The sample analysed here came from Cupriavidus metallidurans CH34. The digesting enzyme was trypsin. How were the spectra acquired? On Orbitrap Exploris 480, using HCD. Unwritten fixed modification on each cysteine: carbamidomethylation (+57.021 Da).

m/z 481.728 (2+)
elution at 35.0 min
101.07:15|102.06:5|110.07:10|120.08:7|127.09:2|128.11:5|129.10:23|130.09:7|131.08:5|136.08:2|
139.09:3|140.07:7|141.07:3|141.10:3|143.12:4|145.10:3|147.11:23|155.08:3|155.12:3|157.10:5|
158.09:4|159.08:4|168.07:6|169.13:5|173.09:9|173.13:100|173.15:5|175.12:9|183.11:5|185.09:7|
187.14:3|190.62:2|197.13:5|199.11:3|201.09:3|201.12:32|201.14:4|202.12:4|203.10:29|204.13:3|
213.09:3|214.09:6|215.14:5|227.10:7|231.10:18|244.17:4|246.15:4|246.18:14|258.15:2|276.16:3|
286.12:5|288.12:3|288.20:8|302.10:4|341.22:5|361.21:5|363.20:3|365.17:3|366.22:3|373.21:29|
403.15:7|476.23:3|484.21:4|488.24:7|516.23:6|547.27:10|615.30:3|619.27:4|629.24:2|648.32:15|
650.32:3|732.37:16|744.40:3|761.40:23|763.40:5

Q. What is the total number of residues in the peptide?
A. Its length is 8 residues.

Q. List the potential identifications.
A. TELMDPEK, probability 0.99

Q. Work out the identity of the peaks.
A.
- immonium E, 102.06
- y(1)-H2O+, 129.10
- y(1)-NH3+, 130.09
- y(1)+, 147.11
- a(2)+, 203.10
- b(2)-H2O+, 213.09
- b(2)+, 231.10
- y(2)-H2O+, 258.15
- y(2)+, 276.16
- y(3)+, 373.21
- y(4)+, 488.24
- y(5)+, 619.27
- y(6)+, 732.37

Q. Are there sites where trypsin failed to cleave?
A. It has none.

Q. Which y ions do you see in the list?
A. y1, y2, y3, y4, y5 and y6.

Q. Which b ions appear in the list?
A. b2.

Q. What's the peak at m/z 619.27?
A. The peak at m/z 619.27 belongs to y(5)+, i.e. the last 5 residues (MDPEK), charge 1+.